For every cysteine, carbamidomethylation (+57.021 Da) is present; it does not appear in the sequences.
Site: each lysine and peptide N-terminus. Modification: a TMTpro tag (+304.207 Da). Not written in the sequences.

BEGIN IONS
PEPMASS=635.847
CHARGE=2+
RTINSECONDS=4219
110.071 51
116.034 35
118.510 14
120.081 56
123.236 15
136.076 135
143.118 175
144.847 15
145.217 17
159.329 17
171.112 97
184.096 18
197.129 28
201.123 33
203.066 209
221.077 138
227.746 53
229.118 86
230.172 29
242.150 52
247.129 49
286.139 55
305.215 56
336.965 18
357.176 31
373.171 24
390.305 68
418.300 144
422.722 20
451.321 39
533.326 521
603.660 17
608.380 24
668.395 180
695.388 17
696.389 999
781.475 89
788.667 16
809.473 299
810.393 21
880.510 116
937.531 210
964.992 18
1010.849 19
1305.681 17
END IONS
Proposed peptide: IDYIAGLDS
Reliability: 99%
PTMs: only the fixed ones
Chemical formula: C51[13C]7H92N10[15N]2O19
Matched intensity: 86%
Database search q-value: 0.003
Protein match: Adenine phosphoribosyltransferase (APRT, P07741)
Location: 58-66
Species: Homo sapiens
Precursor neutral mass: 1269.679 Da
Specificity: one end was not made by the enzyme
Residues the ladder does not order: D8-S9
Peak annotations: {"696.389": "b3", "533.326": "b2", "809.473": "b4", "937.531": "b6", "203.066": "y2-H2O", "668.395": "a3", "143.118": "internal GL-CO", "418.300": "b1", "221.077": "y2", "136.076": "Y immonium", "880.510": "b5", "171.112": "internal GL", "781.475": "a4", "229.118": "internal LD", "390.305": "a1", "305.215": "whole tag", "286.139": "internal GLD", "242.150": "internal IAG", "201.123": "internal LD-CO", "357.176": "internal AGLD", "373.171": "y4-H2O"}

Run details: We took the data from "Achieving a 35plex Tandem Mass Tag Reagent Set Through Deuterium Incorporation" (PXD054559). The sample was obtained from Homo sapiens. The peptides come from proteins digested with trypsin. Fragmentation | HCD.